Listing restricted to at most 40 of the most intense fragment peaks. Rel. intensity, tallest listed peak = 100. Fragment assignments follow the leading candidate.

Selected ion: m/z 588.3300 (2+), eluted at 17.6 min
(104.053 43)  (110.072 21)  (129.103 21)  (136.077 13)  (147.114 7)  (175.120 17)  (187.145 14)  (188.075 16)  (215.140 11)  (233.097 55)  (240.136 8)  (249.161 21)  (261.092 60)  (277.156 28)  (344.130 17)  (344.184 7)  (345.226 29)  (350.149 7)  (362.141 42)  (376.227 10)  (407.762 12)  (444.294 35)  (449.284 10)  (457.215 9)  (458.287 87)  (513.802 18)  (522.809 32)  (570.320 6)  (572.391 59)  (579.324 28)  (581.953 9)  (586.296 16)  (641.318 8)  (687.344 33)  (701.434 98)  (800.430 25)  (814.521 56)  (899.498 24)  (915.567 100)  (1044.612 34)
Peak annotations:
m/z 129.103: y1-H2O
m/z 136.077: immonium Y
m/z 147.114: y1
m/z 249.161: a2
m/z 277.156: b2
m/z 376.227: b3
m/z 579.324: p-H2O++
m/z 586.296: y7
m/z 687.344: y8
m/z 800.430: y9
m/z 899.498: y10
Candidate sequences: {"IYVITGPNGGGK": "90%"}
Mods: none
Theoretical neutral mass: 1174.6346 Da
Mass error: +9.2 ppm
Matched intensity: 20%
Bond coverage: 5 of 11
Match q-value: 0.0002
Protein: ABC transporter (DEACI_2398, A0A8S0X5K1)
Order not shown by the fragments: I1-Y2, G6-G11

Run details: Derived from Acididesulfobacillus acetoxydans. Recorded for this sample: strain: DSM 29876; material: cells; medium: anoxic basal medium with glycerol and yeast extract; time: mid-exponential phase; treatment: sulfate as electron acceptor (20 mM sulfate). Protein cleavage by trypsin. Data were collected with HCD fragmentation on Orbitrap Exploris 480.